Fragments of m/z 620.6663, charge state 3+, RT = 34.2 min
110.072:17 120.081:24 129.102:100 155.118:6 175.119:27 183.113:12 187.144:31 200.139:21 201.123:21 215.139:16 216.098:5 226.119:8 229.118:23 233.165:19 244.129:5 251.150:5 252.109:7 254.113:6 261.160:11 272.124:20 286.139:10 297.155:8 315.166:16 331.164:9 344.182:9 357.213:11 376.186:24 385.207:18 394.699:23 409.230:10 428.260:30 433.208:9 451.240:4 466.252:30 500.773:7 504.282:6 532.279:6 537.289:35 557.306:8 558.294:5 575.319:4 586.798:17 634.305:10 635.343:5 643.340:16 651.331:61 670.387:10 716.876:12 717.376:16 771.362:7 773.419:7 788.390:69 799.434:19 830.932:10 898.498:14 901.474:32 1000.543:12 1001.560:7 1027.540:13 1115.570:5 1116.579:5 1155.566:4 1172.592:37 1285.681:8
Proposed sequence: AKDLFIGDVIHNAGPHR 99%
Elemental formula: C83H130N26O23
Monoisotopic mass: 1858.9802 Da
Precursor mass error: -1.7 ppm
Source protein: N-acetyllactosaminide beta-1,3-N-acetylglucosaminyltransferase 2 (B3GNT2, Q9NY97)
Residues: 267-283
Precursor neutral mass: 1858.977 Da
Stretches of unproven order: A1-K2, P15-H16
Fragment matches:
mz,ion
110.072,H immonium
120.081,F immonium
175.119,y1
183.113,b2-NH3
200.139,b2
201.123,int DL-CO
226.119,int AGP
229.118,int DL
233.165,int LF-CO
244.129,int KD
251.150,int IH
252.109,int HN
261.160,int LF
272.124,int GDV
286.139,int IGD
297.155,b3-H2O
315.166,b3
357.213,int KDL
376.186,int DLF
385.207,int IGDV
394.699,y7²⁺
409.230,y3
433.208,int FIGD
451.240,y8²⁺
466.252,y4
500.773,y9²⁺
504.282,int KDLF
537.289,y5
557.306,b5-H2O
558.294,y10²⁺
575.319,b5
586.798,y11²⁺
634.305,y6-NH3
643.340,y12²⁺
651.331,y6
670.387,b6-H2O
716.876,y13²⁺
717.376,b14-H2O²⁺
771.362,y7-NH3
773.419,y14²⁺
788.390,y7
830.932,y15²⁺
901.474,y8
1000.543,y9
1115.570,y10
1116.579,y10 M+1
1155.566,y11-NH3
1172.592,y11
1285.681,y12

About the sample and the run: The sample was prepared from Homo sapiens. Proteins were cut into peptides with trypsin. Fragmentation by HCD.